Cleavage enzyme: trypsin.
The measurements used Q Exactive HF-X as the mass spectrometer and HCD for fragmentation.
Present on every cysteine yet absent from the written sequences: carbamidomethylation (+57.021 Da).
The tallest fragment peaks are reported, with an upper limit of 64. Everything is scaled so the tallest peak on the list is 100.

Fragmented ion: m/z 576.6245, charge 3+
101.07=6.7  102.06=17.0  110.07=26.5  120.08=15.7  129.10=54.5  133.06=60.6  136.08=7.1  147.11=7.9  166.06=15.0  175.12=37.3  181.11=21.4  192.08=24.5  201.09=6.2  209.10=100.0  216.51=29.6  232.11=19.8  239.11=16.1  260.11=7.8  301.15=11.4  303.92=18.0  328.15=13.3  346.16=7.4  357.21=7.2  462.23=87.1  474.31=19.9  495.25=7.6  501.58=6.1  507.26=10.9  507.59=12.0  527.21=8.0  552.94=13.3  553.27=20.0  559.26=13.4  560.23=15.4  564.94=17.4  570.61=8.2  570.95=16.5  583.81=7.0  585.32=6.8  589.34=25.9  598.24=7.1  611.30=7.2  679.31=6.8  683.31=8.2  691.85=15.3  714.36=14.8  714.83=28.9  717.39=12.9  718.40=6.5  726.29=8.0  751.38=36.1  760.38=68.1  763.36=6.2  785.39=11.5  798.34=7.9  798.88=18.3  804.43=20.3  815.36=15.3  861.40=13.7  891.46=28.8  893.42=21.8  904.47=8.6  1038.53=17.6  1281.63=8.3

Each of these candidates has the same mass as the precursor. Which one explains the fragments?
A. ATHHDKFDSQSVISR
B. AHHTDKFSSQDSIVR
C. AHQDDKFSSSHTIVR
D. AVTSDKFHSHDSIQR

AHHTDKFSSQDSIVR, option B.

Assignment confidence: 90%
Ions assigned: 101.07 [Q immonium], 110.07 [H immonium], 120.08 [F immonium], 175.12 [y1], 181.11 [a2], 209.10 [b2], 239.11 [HT internal], 328.15 [b3-H2O], 346.16 [b3], 474.31 [y4], 507.26 [y13+++], 507.59 [y13+++ M+1], 552.94 [y14+++], 553.27 [y14+++ M+1], 570.61 [prec-H2O+++], 570.95 [prec-NH3+++], 583.81 [y10++], 589.34 [y5], 691.85 [y12++], 717.39 [y6], 751.38 [y13-H2O++], 760.38 [y13++], 804.43 [y7], 891.46 [y8], 1038.53 [y9], 1281.63 [y11]